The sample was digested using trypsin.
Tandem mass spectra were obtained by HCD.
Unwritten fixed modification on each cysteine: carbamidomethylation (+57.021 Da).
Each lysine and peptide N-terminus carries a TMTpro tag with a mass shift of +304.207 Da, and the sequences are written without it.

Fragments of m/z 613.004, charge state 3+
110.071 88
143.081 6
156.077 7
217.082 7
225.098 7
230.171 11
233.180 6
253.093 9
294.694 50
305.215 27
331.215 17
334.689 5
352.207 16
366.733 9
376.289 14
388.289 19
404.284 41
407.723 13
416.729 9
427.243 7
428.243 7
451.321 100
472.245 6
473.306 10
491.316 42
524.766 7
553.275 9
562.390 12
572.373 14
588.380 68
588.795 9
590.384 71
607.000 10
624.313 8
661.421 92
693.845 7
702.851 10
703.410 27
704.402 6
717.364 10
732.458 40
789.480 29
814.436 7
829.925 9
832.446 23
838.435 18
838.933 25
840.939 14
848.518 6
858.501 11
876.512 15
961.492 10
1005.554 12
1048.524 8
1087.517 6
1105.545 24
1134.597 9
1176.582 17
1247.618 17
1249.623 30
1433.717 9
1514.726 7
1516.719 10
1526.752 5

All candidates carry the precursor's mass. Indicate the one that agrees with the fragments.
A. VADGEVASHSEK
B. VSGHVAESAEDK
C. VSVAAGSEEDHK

VSVAAGSEEDHK, option C. Matched b and y ions stand at 5 for A, 6 for B and 29 for C.

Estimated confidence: 0.99
Fragment assignments: 451.321 y1; 661.421 b4; 110.071 H immonium; 590.384 b3; 588.380 y2; 294.694 y2++; 491.316 b2; 404.284 b1; 732.458 b5; 1249.623 b10; 789.480 b6; 305.215 whole tag; 703.410 y3; 1105.545 y7; 832.446 y4; 1247.618 y9; 1176.582 y8; 352.207 y3++; 876.512 b7; 572.373 b3-H2O; 376.289 a1; 407.723 y4-H2O++; 562.390 a3; 1005.554 b8; 858.501 b7-H2O; 717.364 y11++; 473.306 b2-H2O; 607.000 prec-H2O+++; 961.492 y5; 253.093 internal DH; 553.275 y7++; 416.729 y4++; 1134.597 b9; 588.795 y8++; 1433.717 y11; 624.313 y9++; 1048.524 y6; 814.436 y4-H2O; 693.845 b11++; 524.766 y6++; 225.098 internal DH-CO; 217.082 internal SE; 848.518 a7; 472.245 y5-H2O++; 143.081 internal AA